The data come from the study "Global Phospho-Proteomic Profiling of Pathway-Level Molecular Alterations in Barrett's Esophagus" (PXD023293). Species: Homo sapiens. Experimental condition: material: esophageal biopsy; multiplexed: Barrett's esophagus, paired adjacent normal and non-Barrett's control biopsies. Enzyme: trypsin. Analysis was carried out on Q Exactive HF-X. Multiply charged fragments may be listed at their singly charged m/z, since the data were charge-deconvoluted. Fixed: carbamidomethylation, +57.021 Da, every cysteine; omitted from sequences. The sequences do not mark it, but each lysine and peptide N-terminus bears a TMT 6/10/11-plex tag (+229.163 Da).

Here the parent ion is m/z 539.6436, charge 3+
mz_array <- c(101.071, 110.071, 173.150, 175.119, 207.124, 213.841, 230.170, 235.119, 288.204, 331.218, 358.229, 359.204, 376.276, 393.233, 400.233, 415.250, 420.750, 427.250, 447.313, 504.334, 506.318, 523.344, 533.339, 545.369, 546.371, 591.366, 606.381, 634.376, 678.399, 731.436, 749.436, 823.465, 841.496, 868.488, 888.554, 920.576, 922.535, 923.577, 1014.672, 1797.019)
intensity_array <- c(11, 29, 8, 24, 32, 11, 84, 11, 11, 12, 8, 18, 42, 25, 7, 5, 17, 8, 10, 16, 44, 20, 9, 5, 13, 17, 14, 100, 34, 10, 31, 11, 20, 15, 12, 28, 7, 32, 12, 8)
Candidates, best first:
* YLQPHASSGAK | 99%
Theoretical neutral mass: 1615.9088 Da; Precursor error: +0.1 ppm; Matched intensity: 63%; Backbone bonds with an ion: 10 of 10; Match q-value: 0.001; Protein match: WD repeat-containing protein 48 (WDR48, Q8TAF3); Precursor neutral mass: 1615.909 Da; Residues whose order the peaks leave open: none
Fragment assignments:
- 101.071: imm(Q)
- 110.071: imm(H)
- 207.124: internal PH-CO
- 230.170: tag ion
- 235.119: internal PH
- 376.276: y1
- 393.233: b1
- 447.313: y2
- 504.334: y3
- 506.318: b2
- 591.366: y4
- 606.381: a3
- 634.376: b3
- 678.399: y5
- 731.436: b4
- 749.436: y6
- 868.488: b5